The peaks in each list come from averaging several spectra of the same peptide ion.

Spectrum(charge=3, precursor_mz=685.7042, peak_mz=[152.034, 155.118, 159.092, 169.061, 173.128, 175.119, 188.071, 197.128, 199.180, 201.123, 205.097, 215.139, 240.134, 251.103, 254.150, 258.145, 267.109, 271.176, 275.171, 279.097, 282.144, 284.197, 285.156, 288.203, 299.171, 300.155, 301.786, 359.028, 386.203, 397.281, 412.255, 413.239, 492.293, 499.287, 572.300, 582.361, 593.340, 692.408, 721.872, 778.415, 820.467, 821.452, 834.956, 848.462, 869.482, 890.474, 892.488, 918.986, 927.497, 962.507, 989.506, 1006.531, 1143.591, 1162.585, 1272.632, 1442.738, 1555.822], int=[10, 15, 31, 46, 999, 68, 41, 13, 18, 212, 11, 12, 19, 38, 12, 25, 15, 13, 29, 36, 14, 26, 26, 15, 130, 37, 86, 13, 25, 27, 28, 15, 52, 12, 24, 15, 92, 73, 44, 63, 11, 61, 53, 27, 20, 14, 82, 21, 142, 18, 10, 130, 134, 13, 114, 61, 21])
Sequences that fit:
1. TVGQLLK(carb)EHNAEVTGFIR, probability 0.99
Modified residues: carbamylation on K7
Calculated monoisotopic mass: 2054.0909 Da
Matched intensity: 72%
Organism: Escherichia coli
Order not fixed by the main ion series: T1-V2, L6-K7, G15-F16
Peak identities:
173.128	a2
201.123	b2
1143.591	y10
299.171	internal GQL
1006.531	y9
1272.632	y11
593.340	y5
892.488	y8
692.408	y6
175.119	y1
821.452	y7
492.293	y4
300.155	internal AEV
412.255	internal GQLL
285.156	internal VGQ
258.145	b3
386.203	b4
572.300	y10++
918.986	y16-H2O++
240.134	b3-H2O
267.109	internal EH
288.203	y2
890.474	y15-H2O++
282.144	internal AEV-H2O
271.176	y2-NH3
499.287	b5
205.097	internal GF
989.506	y9-NH3

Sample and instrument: This sample is of Escherichia coli origin. These are HCD spectra.